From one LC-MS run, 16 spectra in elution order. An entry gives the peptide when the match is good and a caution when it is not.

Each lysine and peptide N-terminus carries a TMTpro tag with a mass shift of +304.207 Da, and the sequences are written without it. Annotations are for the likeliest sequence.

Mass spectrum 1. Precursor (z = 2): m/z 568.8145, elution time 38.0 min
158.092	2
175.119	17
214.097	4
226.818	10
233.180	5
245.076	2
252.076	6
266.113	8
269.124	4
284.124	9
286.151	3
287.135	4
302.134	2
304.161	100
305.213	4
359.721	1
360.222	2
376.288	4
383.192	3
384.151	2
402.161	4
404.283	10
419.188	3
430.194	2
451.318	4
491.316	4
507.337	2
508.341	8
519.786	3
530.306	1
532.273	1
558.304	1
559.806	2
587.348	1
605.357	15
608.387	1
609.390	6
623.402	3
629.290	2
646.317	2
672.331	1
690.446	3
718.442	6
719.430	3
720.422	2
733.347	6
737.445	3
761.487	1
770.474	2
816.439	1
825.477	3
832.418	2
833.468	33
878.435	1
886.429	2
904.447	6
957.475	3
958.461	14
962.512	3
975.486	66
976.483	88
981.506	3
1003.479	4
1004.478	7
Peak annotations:
158.09 → y(1)-NH3
175.12 → y(1)
245.08 → internal DE
286.15 → y(2)-H2O
287.14 → y(2)-NH3
304.16 → y(2)
305.21 → whole tag
376.29 → a(1)
402.16 → y(3)-NH3
404.28 → b(1)
419.19 → y(3)
430.19 → internal SNID
491.32 → b(2)
532.27 → y(4)
559.81 → parent-H2O^2+
587.35 → b(3)-H2O
605.36 → b(3)
629.29 → y(5)-NH3
646.32 → y(5)
690.45 → a(4)
718.44 → b(4)
733.35 → y(6)
816.44 → b(5)-NH3
833.47 → b(5)
962.51 → b(6)
Putative peptide: VSNIDER
How sure: 99%
Competing matches: none found

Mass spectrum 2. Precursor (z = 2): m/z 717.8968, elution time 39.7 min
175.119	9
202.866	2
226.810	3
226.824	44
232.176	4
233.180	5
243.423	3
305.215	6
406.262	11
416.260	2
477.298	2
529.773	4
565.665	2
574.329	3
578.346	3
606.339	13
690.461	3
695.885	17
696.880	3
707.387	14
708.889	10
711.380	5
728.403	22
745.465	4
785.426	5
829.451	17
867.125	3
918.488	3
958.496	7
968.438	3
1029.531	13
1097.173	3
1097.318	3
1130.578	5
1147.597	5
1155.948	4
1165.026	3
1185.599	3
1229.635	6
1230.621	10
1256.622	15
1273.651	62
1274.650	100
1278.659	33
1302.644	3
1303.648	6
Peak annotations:
175.12 → y(1)
305.22 → whole tag
406.26 → b(1)
416.26 → y(4)
477.30 → b(2)
574.33 → y(6)
578.35 → a(3)
606.34 → b(3)
707.39 → b(4)
708.89 → parent-H2O^2+
711.38 → y(8)-NH3
728.40 → y(8)
829.45 → y(9)
918.49 → b(7)
958.50 → y(10)
1029.53 → y(11)
1147.60 → b(10)
Putative peptide: TAQ[Deamidated]TPGGTGALR
How sure: 99%
Competing matches: none found

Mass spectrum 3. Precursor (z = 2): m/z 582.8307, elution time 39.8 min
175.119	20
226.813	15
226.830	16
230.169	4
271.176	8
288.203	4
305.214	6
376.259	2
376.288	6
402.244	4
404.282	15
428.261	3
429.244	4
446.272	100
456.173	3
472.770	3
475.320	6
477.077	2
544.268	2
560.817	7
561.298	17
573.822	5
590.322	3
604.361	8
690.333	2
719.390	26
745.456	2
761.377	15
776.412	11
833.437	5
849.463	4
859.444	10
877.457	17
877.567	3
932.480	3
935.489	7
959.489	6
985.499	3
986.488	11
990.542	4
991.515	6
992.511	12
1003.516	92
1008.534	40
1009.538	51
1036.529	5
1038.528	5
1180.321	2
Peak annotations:
175.12 → y(1)
271.18 → y(2)-NH3
288.20 → y(2)
305.21 → whole tag
376.29 → a(1)
404.28 → b(1)
428.26 → y(4)-H2O
429.24 → y(4)-NH3
446.27 → y(4)
475.32 → b(2)
544.27 → y(5)-NH3
561.30 → y(5)
573.82 → parent-H2O^2+
604.36 → b(3)
719.39 → b(4)
761.38 → y(7)
776.41 → b(5)
849.46 → a(6)
859.44 → b(6)-H2O
877.46 → b(6)
990.54 → b(7)
Putative peptide: VAEN[Deamidated]GTIR
How sure: 99%
Competing matches: none found

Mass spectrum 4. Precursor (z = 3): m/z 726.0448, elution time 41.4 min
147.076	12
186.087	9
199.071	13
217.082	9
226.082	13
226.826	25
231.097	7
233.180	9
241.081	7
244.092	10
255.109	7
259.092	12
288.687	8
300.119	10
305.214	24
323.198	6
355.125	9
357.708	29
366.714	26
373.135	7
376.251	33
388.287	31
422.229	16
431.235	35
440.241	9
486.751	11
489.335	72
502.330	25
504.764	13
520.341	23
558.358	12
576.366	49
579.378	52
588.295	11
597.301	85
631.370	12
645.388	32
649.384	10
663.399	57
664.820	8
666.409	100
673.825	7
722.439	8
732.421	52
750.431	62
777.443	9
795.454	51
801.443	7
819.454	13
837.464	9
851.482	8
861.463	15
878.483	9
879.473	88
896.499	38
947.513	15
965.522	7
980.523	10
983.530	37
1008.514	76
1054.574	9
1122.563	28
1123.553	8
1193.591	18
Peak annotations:
147.08 → y(1)
186.09 → internal NA
199.07 → internal SQ[Deamidated]-H2O
217.08 → internal SQ[Deamidated]
226.08 → internal EN-H2O
231.10 → internal TE
241.08 → internal Q[Deamidated]E-H2O
244.09 → internal EN
259.09 → internal Q[Deamidated]E
305.21 → whole tag
355.13 → internal Q[Deamidated]EN-H2O
373.14 → internal Q[Deamidated]EN
376.25 → b(1)
440.24 → y(5)-NH3^2+
489.34 → b(2)
502.33 → internal SK-H2O
520.34 → internal SK
558.36 → b(3)-H2O
576.37 → b(3)
579.38 → y(2)
645.39 → b(4)-H2O
649.38 → y(3)-NH3
663.40 → b(4)
666.41 → y(3)
722.44 → a(5)
732.42 → b(5)-H2O
750.43 → b(5)
777.44 → y(4)-H2O
795.45 → y(4)
851.48 → a(6)
861.46 → b(6)-H2O
878.48 → y(5)-H2O
879.47 → b(6)
896.50 → y(5)
965.52 → y(6)-H2O
980.52 → a(7)
983.53 → y(6)
1008.51 → b(7)
1054.57 → y(7)
1122.56 → b(8)
1193.59 → b(9)
Putative peptide: AISSSQ[Deamidated]ENASTESKQ
How sure: 99%
Competing matches: none found

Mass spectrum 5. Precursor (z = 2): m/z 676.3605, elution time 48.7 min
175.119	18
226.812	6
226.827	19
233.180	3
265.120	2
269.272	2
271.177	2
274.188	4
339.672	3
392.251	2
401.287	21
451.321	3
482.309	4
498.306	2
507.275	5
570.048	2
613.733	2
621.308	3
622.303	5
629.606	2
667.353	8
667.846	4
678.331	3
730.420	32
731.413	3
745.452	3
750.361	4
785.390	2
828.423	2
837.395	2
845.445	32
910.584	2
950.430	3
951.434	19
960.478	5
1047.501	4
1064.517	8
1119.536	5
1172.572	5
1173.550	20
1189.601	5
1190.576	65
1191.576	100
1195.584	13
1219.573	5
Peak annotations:
175.12 → y(1)
271.18 → y(2)-NH3
392.25 → b(1)
401.29 → y(3)
498.31 → y(4)-NH3
507.28 → b(2)
622.30 → b(3)
667.35 → parent-H2O^2+
667.85 → parent-NH3^2+
730.42 → y(7)
750.36 → b(5)
828.42 → y(8)-NH3
837.40 → b(6)
845.45 → y(8)
951.43 → b(7)
960.48 → y(9)
1047.50 → b(8)-NH3
1064.52 → b(8)
Putative peptide: SDN[Deamidated]GASNLLR
How sure: 95%
Competing matches: none found

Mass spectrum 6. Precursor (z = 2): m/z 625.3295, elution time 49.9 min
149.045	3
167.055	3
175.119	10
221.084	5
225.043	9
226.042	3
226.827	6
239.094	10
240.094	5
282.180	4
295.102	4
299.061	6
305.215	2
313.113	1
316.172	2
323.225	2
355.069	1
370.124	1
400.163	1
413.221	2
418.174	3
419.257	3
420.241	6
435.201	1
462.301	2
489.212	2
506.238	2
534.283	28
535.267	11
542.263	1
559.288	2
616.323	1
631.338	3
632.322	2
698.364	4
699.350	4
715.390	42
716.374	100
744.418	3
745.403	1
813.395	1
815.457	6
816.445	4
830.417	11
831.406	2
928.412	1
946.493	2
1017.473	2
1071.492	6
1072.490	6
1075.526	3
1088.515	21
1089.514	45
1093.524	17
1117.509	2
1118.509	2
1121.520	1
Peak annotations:
175.12 → y(1)
282.18 → internal PLA
305.22 → whole tag
413.22 → internal PLAM
418.17 → y(3)-NH3
419.26 → b(1)
435.20 → y(3)
489.21 → y(4)-NH3
506.24 → y(4)
534.28 → b(2)
542.26 → internal PLAMQ[Deamidated]
616.32 → parent-H2O^2+
631.34 → b(3)
699.35 → y(6)-NH3
716.37 → y(6)
744.42 → b(4)
813.40 → y(7)-H2O
815.46 → b(5)
831.41 → y(7)
946.49 → b(6)
Putative peptide: NDPLAMQ[Deamidated]R
How sure: 99%
Competing matches: none found

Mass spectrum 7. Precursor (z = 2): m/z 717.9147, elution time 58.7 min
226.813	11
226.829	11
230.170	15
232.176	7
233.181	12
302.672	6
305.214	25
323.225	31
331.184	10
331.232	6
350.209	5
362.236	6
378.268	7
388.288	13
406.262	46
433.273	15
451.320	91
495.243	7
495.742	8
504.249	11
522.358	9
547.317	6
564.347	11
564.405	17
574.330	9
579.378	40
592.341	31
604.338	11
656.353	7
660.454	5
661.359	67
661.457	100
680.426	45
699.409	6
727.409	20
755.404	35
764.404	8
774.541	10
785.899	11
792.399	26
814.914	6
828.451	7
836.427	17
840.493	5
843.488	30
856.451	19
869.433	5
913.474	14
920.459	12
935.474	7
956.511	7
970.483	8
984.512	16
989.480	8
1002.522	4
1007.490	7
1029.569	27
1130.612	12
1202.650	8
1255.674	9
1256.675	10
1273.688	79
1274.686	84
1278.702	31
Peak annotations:
305.21 → whole tag
378.27 → a(1)
406.26 → b(1)
451.32 → y(1)
522.36 → y(2)
564.35 → a(2)
574.33 → b(2)-H2O
579.38 → y(3)
592.34 → b(2)
680.43 → y(4)
727.41 → a(3)
755.40 → b(3)
843.49 → y(5)
856.45 → b(4)
913.47 → b(5)
956.51 → a(6)
984.51 → b(6)
1029.57 → y(6)
Putative peptide: TWYTGAK
How sure: 99%
Competing matches: none found

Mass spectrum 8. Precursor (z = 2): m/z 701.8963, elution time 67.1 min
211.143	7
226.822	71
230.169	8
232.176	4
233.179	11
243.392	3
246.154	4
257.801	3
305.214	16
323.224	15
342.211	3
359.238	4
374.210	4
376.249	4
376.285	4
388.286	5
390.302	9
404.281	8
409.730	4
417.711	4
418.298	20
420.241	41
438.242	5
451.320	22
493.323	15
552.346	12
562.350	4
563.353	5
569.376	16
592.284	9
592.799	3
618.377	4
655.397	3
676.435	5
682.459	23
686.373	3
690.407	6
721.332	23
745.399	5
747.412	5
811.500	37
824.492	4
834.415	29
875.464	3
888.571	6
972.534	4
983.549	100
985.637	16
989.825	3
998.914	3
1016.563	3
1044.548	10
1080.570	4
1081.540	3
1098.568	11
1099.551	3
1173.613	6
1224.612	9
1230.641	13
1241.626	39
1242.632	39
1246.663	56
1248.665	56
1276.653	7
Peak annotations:
246.15 → y(2)
305.21 → whole tag
342.21 → y(3)-NH3
359.24 → y(3)
420.24 → b(1)
552.35 → y(5)-NH3
569.38 → y(5)
592.28 → b(3)
682.46 → y(6)
721.33 → b(4)
811.50 → y(7)
834.42 → b(5)
983.55 → y(9)
1044.55 → b(7)
Putative peptide: N[Deamidated]GDEIPLIAR
How sure: 99%
Competing matches: none found

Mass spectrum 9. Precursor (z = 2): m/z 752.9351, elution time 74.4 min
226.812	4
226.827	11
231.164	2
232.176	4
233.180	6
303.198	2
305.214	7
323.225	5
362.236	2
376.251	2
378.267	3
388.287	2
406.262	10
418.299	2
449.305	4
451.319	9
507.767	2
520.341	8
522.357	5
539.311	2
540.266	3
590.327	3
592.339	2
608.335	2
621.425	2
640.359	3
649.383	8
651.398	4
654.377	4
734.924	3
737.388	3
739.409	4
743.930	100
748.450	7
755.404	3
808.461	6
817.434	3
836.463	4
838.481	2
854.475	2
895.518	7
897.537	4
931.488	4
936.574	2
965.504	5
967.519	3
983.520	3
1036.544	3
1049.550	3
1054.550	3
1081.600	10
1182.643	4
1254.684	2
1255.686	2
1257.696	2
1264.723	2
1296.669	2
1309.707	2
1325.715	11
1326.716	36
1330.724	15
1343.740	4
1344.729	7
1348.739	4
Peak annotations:
305.21 → whole tag
378.27 → a(1)
406.26 → b(1)
451.32 → y(1)
522.36 → y(2)
590.33 → b(2)-H2O
608.34 → b(2)
651.40 → y(3)
737.39 → b(3)-H2O
743.93 → parent-H2O^2+
755.40 → b(3)
836.46 → b(4)-H2O
854.48 → b(4)
897.54 → y(5)
965.50 → b(5)-H2O
983.52 → b(5)
1036.54 → b(6)-H2O
1054.55 → b(6)
1081.60 → y(6)-H2O
Putative peptide: TW[Oxidation]FVEAK
How sure: 90%
Competing matches: none found

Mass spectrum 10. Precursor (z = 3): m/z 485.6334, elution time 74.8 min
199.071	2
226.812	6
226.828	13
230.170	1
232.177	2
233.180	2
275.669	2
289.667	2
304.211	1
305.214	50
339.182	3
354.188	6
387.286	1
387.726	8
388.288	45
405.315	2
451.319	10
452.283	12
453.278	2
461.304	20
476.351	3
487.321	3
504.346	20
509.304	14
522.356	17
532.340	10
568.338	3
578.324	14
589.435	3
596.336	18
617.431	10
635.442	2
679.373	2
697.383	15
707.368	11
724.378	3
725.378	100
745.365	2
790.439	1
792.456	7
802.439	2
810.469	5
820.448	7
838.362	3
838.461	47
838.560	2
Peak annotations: no ion series assigned
Putative peptide: none found

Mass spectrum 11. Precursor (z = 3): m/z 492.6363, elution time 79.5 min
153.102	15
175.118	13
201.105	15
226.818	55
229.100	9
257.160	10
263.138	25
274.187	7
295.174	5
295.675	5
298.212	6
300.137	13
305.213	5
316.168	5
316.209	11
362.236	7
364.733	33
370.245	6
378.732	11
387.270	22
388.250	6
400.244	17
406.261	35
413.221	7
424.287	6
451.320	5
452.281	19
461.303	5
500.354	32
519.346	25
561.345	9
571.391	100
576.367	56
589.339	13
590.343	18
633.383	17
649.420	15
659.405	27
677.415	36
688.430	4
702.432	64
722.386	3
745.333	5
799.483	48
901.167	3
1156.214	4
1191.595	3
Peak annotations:
175.12 → y(1)
201.11 → internal PM-CO
229.10 → internal PM
257.16 → y(2)-NH3
274.19 → y(2)
298.21 → internal AII
300.14 → internal PMA
305.21 → whole tag
316.17 → internal MAI
370.25 → y(3)-NH3
387.27 → y(3)
400.24 → y(7)^2+
406.26 → b(1)
413.22 → internal PMAI
500.35 → y(4)
519.35 → b(2)
571.39 → y(5)
576.37 → b(3)
649.42 → a(4)
659.41 → b(4)-H2O
677.42 → b(4)
702.43 → y(6)
799.48 → y(7)
Putative peptide: TLGTPMAIIVR
How sure: 90%
Competing matches: TLGTPIAMIVR (confidence 5%)

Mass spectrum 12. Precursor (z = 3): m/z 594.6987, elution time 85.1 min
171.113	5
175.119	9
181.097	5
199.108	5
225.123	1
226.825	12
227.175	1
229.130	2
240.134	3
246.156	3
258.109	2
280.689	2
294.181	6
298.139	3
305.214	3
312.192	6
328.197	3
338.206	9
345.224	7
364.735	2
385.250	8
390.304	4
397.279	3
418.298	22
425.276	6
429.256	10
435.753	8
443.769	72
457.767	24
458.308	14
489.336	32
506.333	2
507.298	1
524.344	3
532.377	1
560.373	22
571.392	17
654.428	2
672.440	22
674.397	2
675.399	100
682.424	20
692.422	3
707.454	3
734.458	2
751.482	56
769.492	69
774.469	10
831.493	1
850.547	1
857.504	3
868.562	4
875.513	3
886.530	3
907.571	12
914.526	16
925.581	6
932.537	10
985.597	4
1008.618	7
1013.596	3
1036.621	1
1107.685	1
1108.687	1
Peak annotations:
171.11 → internal VA
175.12 → y(1)
181.10 → internal PT-H2O
199.11 → internal PT
227.18 → internal LL
229.13 → y(2)-NH3
240.13 → internal VT[Dehydrated]G
246.16 → y(2)
258.11 → internal AAD
294.18 → internal PTL-H2O
298.14 → internal DVT[Dehydrated]
305.21 → whole tag
312.19 → internal PTL
328.20 → y(3)-NH3
345.22 → y(3)
385.25 → y(7)^2+
390.30 → a(1)
397.28 → internal LLVA
418.30 → b(1)
425.28 → internal PTLL
458.31 → y(4)
489.34 → b(2)
524.34 → internal PTLLV
532.38 → a(3)
560.37 → b(3)
571.39 → y(5)
654.43 → y(6)-H2O
672.44 → y(6)
675.40 → b(4)
751.48 → y(7)-H2O
769.49 → y(7)
774.47 → b(5)
850.55 → y(8)-H2O
857.50 → b(6)
868.56 → y(8)
886.53 → a(7)
907.57 → y(9)-H2O
914.53 → b(7)
925.58 → y(9)
985.60 → a(8)
1008.62 → y(10)
1013.60 → b(8)
1107.69 → y(11)
1108.69 → y(11) iso1
Putative peptide: LAADVT[Dehydrated]GVPTLLVAR
How sure: 85%
Competing matches: none found

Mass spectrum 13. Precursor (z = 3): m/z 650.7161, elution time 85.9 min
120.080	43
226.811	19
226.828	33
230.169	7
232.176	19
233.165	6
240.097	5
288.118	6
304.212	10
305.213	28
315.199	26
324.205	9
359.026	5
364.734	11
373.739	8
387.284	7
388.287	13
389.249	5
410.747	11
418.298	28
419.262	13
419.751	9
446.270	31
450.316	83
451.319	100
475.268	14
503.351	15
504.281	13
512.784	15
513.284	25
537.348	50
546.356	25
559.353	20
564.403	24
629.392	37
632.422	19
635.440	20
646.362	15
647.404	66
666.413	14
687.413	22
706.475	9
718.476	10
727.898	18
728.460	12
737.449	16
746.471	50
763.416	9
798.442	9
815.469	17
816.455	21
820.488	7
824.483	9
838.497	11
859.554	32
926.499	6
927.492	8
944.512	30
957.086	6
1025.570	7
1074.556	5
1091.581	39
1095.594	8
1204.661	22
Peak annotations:
120.08 → immonium F
305.21 → whole tag
389.25 → y(3)
418.30 → b(1)
446.27 → y(4)
546.36 → b(2)
559.35 → y(5)
629.39 → b(3)-H2O
647.40 → b(3)
687.41 → y(6)
718.48 → a(4)
728.46 → b(4)-H2O
746.47 → b(4)
798.44 → y(7)-H2O
816.46 → y(7)
859.55 → b(5)
926.50 → y(8)-H2O
927.49 → y(8)-NH3
944.51 → y(8)
1074.56 → y(9)-NH3
1091.58 → y(9)
1204.66 → y(10)
Putative peptide: LQTVLFQQ[Deamidated]QLGTLR
How sure: 60%
Competing matches: LQTVLFQ[Deamidated]QQLGTLR (confidence 35%)

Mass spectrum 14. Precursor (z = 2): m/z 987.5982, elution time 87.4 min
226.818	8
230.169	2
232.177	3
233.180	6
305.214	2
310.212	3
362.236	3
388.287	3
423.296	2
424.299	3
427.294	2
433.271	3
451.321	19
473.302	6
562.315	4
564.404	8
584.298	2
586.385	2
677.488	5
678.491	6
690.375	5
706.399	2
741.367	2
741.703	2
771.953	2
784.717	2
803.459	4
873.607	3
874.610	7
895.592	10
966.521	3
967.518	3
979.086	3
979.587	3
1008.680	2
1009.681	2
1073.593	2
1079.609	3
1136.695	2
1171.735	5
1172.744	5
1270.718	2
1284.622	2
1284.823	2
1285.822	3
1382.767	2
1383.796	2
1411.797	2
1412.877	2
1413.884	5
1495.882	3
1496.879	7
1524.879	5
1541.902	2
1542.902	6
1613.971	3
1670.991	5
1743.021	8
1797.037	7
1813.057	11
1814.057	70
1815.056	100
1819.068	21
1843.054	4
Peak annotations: no ion series assigned
Putative peptide: unknown

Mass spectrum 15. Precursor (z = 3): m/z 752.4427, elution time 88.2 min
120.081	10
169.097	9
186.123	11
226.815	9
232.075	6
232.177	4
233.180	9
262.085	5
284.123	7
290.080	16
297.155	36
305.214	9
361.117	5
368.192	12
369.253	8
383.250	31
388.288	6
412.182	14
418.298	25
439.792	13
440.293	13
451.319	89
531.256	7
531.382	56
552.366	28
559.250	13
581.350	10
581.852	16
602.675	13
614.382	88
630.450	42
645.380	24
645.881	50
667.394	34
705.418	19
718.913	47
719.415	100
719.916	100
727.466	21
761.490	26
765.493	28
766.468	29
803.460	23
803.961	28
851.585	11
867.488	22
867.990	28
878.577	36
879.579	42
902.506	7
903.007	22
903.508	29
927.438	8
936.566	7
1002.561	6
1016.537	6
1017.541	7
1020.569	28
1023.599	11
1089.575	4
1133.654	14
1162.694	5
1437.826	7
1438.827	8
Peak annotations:
305.21 → whole tag
418.30 → b(1)
451.32 → y(1)
531.38 → b(2)
552.37 → y(2)
630.45 → b(3)
667.39 → y(3)
761.49 → b(4)
766.47 → y(4)
936.57 → y(6)
1002.56 → b(7)-H2O
1020.57 → b(7)
1023.60 → y(7)
1133.65 → b(8)
Putative peptide: ILVMSN[Deamidated]GLVSGIVDTK
How sure: 98%
Competing matches: none found

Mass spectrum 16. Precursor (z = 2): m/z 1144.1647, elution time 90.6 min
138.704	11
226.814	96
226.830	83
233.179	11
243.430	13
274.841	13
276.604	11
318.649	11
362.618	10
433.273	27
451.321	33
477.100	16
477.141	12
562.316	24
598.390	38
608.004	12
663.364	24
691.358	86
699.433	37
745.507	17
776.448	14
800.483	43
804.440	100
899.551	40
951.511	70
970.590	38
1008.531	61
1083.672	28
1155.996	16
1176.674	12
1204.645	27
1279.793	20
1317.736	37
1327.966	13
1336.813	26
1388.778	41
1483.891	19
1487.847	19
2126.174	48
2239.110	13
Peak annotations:
433.27 → b(1)
451.32 → y(1)
562.32 → b(2)
598.39 → y(2)
663.36 → a(3)
691.36 → b(3)
699.43 → y(3)
776.45 → a(4)
800.48 → y(4)
804.44 → b(4)
899.55 → y(5)
951.51 → b(5)
970.59 → y(6)
1008.53 → b(6)
1083.67 → y(7)
1204.65 → b(8)
1279.79 → y(9)
1317.74 → b(9)
1336.81 → y(10)
1388.78 → b(10)
1483.89 → y(11)
1487.85 → b(11)
Putative peptide: QEEIFGPVLAVTTFK
How sure: 99%
Competing matches: none found

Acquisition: The digesting enzyme was trypsin. Data acquired on Orbitrap Fusion Lumos.